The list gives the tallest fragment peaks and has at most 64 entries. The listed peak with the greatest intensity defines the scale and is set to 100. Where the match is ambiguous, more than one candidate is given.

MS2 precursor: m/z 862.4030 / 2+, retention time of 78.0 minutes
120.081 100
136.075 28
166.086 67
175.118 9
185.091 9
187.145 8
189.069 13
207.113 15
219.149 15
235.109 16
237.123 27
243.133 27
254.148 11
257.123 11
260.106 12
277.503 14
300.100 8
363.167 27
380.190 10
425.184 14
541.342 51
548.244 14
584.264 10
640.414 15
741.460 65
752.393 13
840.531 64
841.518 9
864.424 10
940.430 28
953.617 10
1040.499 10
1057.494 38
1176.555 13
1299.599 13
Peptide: SFQQGPPDTVLEMGAF 90%
Mods: none; Molecular formula: C77H114N18O25S; Bonds covered: 7 of 15; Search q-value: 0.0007; Source protein: H/ACA ribonucleoprotein complex subunit GAR1 (GAR1, P28007); Protein positions: 28-43; Termini: one end was not made by the enzyme
Assignments: 166.086 [y1], 237.123 [y2], 425.184 [y4], 1176.555 [y11], 235.109 [b2], 363.167 [b3], 548.244 [b5], 1057.494 [b10], 207.113 [a2], 189.069 [internal MG], 243.133 [internal LE], 257.123 [internal QQ], 260.106 [internal MGA], 380.190 [internal QGPP], 120.081 [imm. F]

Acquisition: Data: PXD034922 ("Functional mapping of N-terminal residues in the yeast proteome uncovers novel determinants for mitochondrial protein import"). The material is from Saccharomyces cerevisiae. The study tests whether N-terminal acetyltransferases NatA, NatB and NatC bind translating ribosomes that make specific sets of proteins, especially mitochondrial precursors for NatC. Protein A-tagged catalytic subunits (Ard1p, Nat3p, Mak3p) were immunoprecipitated by selective translating ribosome affinity purification, with an untagged strain as control. Co-purified proteins were identified by label-free LC-MS/MS in two independent experiments. The proteins underwent trypsin digestion. Spectra from Q Exactive, fragmentation method HCD.